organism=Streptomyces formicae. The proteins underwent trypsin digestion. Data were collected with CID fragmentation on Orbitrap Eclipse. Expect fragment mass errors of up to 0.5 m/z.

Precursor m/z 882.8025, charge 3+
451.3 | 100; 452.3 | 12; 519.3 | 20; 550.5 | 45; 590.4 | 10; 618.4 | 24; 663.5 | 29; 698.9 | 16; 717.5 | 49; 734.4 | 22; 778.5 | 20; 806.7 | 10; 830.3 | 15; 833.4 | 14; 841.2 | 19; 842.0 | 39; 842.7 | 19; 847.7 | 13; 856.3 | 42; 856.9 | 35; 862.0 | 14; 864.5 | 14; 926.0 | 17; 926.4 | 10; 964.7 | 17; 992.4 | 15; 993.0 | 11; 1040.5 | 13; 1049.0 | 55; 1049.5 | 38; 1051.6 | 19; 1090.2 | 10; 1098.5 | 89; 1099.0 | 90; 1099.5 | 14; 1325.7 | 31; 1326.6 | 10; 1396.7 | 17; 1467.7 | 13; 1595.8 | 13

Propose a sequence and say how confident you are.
{"[+304.2071]-ATIGYDDEGVAAQSWDLVK[+304.2071]": "almost certain, 99%"}

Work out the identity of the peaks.
y1+ (451.3), y2+ (550.5), y3+ (663.5), y4+ (778.5), y5+ (964.7), y6+ (1051.6), b3+ (590.4), b7+ (1040.5), b10+ (1325.7), b11+ (1396.7), b11++ (698.9), b12+ (1467.7), b12++ (734.4), b13+ (1595.8), b14++ (842.0), b17++ (1049.0), b18++ (1099.0), b15-H2O++ (926.0), y1+ isotope (452.3), b10+ isotope (1326.6)

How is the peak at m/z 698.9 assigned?
m/z 698.9: b11++, the first 11 residues (ATIGYDDEGVA), charge 2+.